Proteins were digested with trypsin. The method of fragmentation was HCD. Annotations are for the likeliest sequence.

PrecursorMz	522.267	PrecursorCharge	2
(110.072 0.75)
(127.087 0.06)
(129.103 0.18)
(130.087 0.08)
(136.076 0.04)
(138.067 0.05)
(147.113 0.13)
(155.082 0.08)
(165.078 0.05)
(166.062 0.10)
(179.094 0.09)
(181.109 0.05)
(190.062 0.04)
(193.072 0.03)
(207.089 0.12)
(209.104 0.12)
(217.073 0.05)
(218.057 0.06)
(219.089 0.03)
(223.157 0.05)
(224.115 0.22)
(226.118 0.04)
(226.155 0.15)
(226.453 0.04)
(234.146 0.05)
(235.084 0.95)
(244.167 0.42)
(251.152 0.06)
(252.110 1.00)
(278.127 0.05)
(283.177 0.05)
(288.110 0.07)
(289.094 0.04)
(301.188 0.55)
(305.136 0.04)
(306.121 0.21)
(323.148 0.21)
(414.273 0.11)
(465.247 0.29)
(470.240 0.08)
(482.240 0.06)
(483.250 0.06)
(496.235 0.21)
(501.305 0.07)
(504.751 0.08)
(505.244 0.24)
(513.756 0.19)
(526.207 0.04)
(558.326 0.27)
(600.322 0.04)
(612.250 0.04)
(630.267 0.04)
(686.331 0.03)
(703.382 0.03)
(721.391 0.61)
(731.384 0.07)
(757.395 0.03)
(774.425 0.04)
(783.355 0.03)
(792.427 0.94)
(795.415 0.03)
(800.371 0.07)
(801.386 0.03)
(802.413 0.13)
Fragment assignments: imm. H 110.072, int GP-CO 127.087, y1-H2O 129.103, y1-NH3 130.087, imm. Y 136.076, y1 147.113, int GP 155.082, int HA-CO 181.109, int HA 209.104, a2 224.115, y2-H2O 226.155, b2-NH3 235.084, y2 244.167, b2 252.110, y3-H2O 283.177, y3 301.188, b3-H2O 305.136, b3-NH3 306.121, b3 323.148, y4 414.273, y9++ 465.247, y5 501.305, prec-NH3++ 513.756, b5-NH3 526.207, y6 558.326, b6-H2O 612.250, b6 630.267, y7-H2O 703.382, y7 721.391, y8 792.427, b8 800.371
Ranked matches:
- NHAYGSLGPK - firm, 99%
Matched intensity: 79%
Backbone bonds with an ion: 9 of 9
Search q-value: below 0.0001
Precursor neutral mass: 1042.519 Da
Order not shown by the fragments: none